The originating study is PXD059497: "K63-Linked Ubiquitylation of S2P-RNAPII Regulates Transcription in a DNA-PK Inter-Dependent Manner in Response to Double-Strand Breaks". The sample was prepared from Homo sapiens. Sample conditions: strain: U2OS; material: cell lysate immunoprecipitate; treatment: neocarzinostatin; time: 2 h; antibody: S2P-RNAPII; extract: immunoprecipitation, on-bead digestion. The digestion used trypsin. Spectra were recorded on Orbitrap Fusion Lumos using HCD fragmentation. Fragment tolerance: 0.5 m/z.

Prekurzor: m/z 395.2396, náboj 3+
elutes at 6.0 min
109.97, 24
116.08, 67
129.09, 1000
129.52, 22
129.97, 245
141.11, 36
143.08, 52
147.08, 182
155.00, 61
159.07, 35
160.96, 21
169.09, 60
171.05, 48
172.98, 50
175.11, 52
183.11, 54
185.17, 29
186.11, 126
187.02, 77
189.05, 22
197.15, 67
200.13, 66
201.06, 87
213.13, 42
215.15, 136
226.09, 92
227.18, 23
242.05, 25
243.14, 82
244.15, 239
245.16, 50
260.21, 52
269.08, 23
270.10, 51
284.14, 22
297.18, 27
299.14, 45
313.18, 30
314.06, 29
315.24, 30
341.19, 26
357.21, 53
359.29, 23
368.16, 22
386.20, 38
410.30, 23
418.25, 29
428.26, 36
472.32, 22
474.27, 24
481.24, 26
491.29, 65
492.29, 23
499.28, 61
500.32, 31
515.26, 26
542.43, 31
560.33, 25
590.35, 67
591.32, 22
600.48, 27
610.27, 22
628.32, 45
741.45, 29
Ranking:
1. AKLEAEGKIPK (0.75)
2. KEVKKETPPK (0.20)
Another sequence also explains some of the peaks.
Peak annotations for the first candidate:
109.97, 24 (unassigned)
116.08, 67 (unassigned)
129.09, 1000 (y(1)-H2O)
129.52, 22 (unassigned)
129.97, 245 (unassigned)
141.11, 36 (unassigned)
143.08, 52 (unassigned)
147.08, 182 (y(1))
155.00, 61 (unassigned)
159.07, 35 (unassigned)
160.96, 21 (unassigned)
169.09, 60 (unassigned)
171.05, 48 (unassigned)
172.98, 50 (unassigned)
175.11, 52 (unassigned)
183.11, 54 (unassigned)
185.17, 29 (unassigned)
186.11, 126 (unassigned)
187.02, 77 (unassigned)
189.05, 22 (unassigned)
197.15, 67 (unassigned)
200.13, 66 (b(2))
201.06, 87 (unassigned)
213.13, 42 (unassigned)
215.15, 136 (unassigned)
226.09, 92 (y(2)-H2O)
227.18, 23 (unassigned)
242.05, 25 (unassigned)
243.14, 82 (y(4) 2+)
244.15, 239 (y(2))
245.16, 50 (unassigned)
260.21, 52 (unassigned)
269.08, 23 (unassigned)
270.10, 51 (unassigned)
284.14, 22 (unassigned)
297.18, 27 (unassigned)
299.14, 45 (unassigned)
313.18, 30 (b(3))
314.06, 29 (unassigned)
315.24, 30 (unassigned)
341.19, 26 (unassigned)
357.21, 53 (y(3))
359.29, 23 (unassigned)
368.16, 22 (unassigned)
386.20, 38 (unassigned)
410.30, 23 (unassigned)
418.25, 29 (unassigned)
428.26, 36 (unassigned)
472.32, 22 (unassigned)
474.27, 24 (unassigned)
481.24, 26 (unassigned)
491.29, 65 (unassigned)
492.29, 23 (unassigned)
499.28, 61 (unassigned)
500.32, 31 (unassigned)
515.26, 26 (unassigned)
542.43, 31 (y(5))
560.33, 25 (unassigned)
590.35, 67 (unassigned)
591.32, 22 (unassigned)
600.48, 27 (unassigned)
610.27, 22 (unassigned)
628.32, 45 (unassigned)
741.45, 29 (unassigned)